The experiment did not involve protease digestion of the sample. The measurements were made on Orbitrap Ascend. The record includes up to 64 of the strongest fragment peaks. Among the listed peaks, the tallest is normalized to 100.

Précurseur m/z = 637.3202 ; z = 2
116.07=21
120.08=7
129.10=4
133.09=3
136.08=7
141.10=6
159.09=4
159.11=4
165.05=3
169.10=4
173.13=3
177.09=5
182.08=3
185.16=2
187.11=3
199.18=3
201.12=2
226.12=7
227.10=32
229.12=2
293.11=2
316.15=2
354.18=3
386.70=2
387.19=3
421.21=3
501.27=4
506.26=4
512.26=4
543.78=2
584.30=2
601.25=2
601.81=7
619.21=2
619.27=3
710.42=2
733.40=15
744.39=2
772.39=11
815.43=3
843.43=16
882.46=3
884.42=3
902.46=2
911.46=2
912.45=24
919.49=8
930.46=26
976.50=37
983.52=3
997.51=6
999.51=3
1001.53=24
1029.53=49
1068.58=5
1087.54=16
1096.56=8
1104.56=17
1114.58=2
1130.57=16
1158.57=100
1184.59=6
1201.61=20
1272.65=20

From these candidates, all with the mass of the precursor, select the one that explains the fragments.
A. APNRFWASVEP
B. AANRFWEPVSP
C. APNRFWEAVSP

Choice A, APNRFWASVEP.

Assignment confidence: 0.99
What each peak is: y1 116.07, F immonium 120.08, a2 141.10, W immonium 159.09, internal SV-CO 159.11, b2 169.10, internal SV 187.11, internal VE-CO 201.12, y2-H2O 227.10, internal VE 229.12, internal SVE 316.15, b6²⁺ 386.70, internal ASVE 387.19, b9-H2O²⁺ 506.26, a6 744.39, b6 772.39, a7 815.43, b7 843.43, a8 902.46, b8-H2O 912.45, b8 930.46, a9 1001.53, b9 1029.53, y9-H2O 1087.54, a10 1130.57, b10 1158.57, y10-H2O 1184.59